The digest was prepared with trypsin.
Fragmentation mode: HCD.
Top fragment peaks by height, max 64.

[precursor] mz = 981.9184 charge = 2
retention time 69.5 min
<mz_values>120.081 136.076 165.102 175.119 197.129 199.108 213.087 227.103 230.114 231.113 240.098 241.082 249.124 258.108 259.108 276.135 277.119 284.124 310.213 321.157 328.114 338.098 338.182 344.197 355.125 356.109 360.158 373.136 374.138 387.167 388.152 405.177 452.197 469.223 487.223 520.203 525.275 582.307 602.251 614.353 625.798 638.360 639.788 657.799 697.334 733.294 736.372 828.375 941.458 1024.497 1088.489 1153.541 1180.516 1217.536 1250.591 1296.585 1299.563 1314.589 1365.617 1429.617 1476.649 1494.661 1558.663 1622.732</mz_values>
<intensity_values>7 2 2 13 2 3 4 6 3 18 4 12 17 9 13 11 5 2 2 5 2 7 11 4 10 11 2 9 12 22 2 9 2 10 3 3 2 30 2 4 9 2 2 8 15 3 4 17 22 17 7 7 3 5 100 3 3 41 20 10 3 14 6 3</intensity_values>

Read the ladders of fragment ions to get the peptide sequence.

Neutral mass 1961.822 Da (precursor m/z 981.9184, 2+).

y-ion series, C-terminus onward, starting at 19.018 (water plus a proton):
y1 175.119: +156.101 = R
y2 338.182: +163.063 = Y
y3 469.223: +131.041 = M
y4 582.307: +113.084 = L/I
y5 697.334: +115.027 = D
y6 828.375: +131.041 = M
y7 941.458: +113.083 = L/I
y8 1088.489: +147.031 = M(+15.99)
y9 1217.536: +129.047 = E
y10 1314.589: +97.053 = P
y11 1429.617: +115.028 = D
y12 1558.663: +129.046 = E
End of the y ladder to MH+: 404.17 = unidentified residues

b-ion ladder, read starting at the N-terminus, from a single proton (1.007):
b2 277.119: +276.112 = possibly E + F (order not shown)
b3 405.177: +128.058 = Q

So far the sequence reads (276.112 Da)QEDPEM[Oxidation]LMDLMYR, with masses in place of the unread parts. L = Leu or Ile.

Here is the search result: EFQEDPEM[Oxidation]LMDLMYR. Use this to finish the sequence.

Gap 276.112 -> EF (276.111)
The peptide's calculated mass is 1961.821 Da.

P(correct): 0.99
Peaks accounted for: 120.081 [imm. F] | 136.076 [imm. Y] | 175.119 [y(1)] | 199.108 [internal-PE-CO] | 213.087 [internal-DP] | 227.103 [internal-PE] | 230.114 [internal-QE-CO] | 240.098 [internal-QE-H2O] | 249.124 [a(2)] | 258.108 [internal-QE] | 259.108 [b(2)-H2O] | 276.135 [internal-FQ] | 277.119 [b(2)] | 321.157 [y(2)-NH3] | 338.182 [y(2)] | 355.125 [internal-QED-H2O] | 360.158 [internal-LMD] | 373.136 [internal-QED] | 374.138 [internal-PEM[Oxidation]] | 387.167 [b(3)-H2O] | 388.152 [b(3)-NH3] | 405.177 [b(3)] | 452.197 [y(3)-NH3] | 469.223 [y(3)] | 487.223 [internal-PEM[Oxidation]L] | 520.203 [internal-FQED] | 582.307 [y(4)] | 625.798 [y(10)-CH4SO++] | 657.799 [y(10)++] | 697.334 [y(5)] | 733.294 [internal-PEM[Oxidation]LMD] | 828.375 [y(6)] | 941.458 [y(7)] | 1024.497 [y(8)-CH4SO] | 1088.489 [y(8)] | 1153.541 [y(9)-CH4SO] | 1217.536 [y(9)] | 1250.591 [y(10)-CH4SO] | 1296.585 [y(10)-H2O] | 1314.589 [y(10)] | 1365.617 [y(11)-CH4SO] | 1429.617 [y(11)] | 1494.661 [y(12)-CH4SO] | 1558.663 [y(12)]